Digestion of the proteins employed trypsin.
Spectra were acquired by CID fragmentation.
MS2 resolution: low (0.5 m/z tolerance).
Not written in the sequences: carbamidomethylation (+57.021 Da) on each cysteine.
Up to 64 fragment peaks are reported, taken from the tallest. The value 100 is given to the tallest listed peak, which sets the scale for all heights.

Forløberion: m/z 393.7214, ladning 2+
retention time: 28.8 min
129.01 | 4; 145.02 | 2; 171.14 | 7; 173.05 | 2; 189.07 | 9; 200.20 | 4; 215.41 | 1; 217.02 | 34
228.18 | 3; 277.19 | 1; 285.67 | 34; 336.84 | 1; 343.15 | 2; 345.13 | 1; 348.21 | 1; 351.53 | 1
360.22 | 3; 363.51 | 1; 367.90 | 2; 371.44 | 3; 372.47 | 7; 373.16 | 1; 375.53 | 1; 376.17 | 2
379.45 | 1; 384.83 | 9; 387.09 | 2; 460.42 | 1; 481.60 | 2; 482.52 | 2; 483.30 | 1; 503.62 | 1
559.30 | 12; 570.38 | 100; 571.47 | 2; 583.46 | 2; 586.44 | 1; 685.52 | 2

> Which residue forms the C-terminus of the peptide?
Lysine, symbol K.

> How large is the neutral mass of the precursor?
Multiplying (m/z − 1.00728) by 2 gives a neutral mass of 785.428 Da.

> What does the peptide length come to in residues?
The peptide has 8 residues.

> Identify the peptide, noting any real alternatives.
TDPIGVGK [0.95]

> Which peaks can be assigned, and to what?
360.22 is y4; 570.38 is y6; 285.67 is y6(2+); 217.02 is b2; 129.01 is y1-18; 189.07 is a2; 384.83 is p-18(2+); 571.47 is y6 iso1

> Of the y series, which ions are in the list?
y4 and y6.

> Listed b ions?
b2.

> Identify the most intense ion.
m/z 570.38: y6, the last 6 residues (PIGVGK), charge 1+.

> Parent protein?
Aconitate hydratase A (citB, P09339), residues 585 to 592.